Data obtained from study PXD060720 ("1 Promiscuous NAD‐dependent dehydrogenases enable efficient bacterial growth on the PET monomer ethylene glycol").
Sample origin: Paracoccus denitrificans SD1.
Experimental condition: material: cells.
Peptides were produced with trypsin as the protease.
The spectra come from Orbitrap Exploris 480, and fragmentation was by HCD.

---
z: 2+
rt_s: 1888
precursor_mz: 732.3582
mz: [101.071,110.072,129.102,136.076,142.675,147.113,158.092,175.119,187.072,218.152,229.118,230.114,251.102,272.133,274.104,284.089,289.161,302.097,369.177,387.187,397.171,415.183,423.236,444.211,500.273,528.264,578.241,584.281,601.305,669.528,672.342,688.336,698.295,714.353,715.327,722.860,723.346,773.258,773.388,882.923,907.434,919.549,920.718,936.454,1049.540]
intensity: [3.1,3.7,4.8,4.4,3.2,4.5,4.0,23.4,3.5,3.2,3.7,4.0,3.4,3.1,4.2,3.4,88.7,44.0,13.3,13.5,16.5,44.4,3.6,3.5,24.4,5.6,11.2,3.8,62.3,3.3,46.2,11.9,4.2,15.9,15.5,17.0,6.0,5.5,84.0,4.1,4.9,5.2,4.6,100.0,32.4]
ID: LN(+0.98)GEIYTAPSGANR
Posterior probability: 99%
Other contenders: none in contention
Modifications: deamidation on N2; Elemental formula: C62H98N18O23; Monoisotopic mass: 1462.7052 Da; Precursor error: -2.3 ppm; Matched intensity: 80%; Cleavages seen: 8 of 13; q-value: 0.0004; Organism: Paracoccus denitrificans; Neutral mass: 1462.702 Da
Fragment annotation:
  936.45 y9
  289.16 y2
  773.39 y8
  601.31 y6
  672.34 y7
  415.18 b4
  302.10 int N(+0.98)GE
  1049.54 y10
  500.27 a5
  175.12 y1
  397.17 b4-H2O
  387.19 a4
  723.35 p-H2O^2
  528.26 b5
  136.08 immonium Y
  158.09 y1-NH3
  584.28 y6-NH3
  229.12 b2
  187.07 int GE
  284.09 int N(+0.98)GE-H2O
  272.13 y2-NH3